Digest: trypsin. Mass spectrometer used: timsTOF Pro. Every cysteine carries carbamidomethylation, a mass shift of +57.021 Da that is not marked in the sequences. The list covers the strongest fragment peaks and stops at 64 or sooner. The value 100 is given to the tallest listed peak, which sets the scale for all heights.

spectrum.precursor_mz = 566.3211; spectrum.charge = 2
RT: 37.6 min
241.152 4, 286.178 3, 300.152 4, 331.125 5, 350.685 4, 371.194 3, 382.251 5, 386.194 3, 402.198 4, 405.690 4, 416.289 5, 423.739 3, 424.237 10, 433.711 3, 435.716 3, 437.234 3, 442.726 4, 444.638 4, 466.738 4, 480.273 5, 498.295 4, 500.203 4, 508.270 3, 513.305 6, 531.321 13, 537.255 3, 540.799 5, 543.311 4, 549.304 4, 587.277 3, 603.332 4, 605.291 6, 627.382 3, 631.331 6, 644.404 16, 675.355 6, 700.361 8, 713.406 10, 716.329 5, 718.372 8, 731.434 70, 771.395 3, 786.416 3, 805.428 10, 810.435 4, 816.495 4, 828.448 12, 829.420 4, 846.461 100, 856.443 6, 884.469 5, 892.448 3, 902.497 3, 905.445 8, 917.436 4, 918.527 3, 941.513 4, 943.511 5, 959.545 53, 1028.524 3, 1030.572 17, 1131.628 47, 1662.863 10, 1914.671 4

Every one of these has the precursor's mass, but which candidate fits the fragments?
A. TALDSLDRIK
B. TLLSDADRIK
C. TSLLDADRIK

TALDSLDRIK, labeled A. For the b and y ions, the match counts are 9 for A, 2 for B and 2 for C.

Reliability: very high, 99%
Fragment annotation: b3 (286.18), internal ALD (300.15), y3 (416.29), y7²⁺ (423.74), y8²⁺ (480.27), y4-H2O (513.31), y4 (531.32), y5-NH3 (627.38), y5 (644.40), y6 (731.43), y7-H2O (828.45), y7 (846.46), y8 (959.55), y9 (1030.57), parent (1131.63)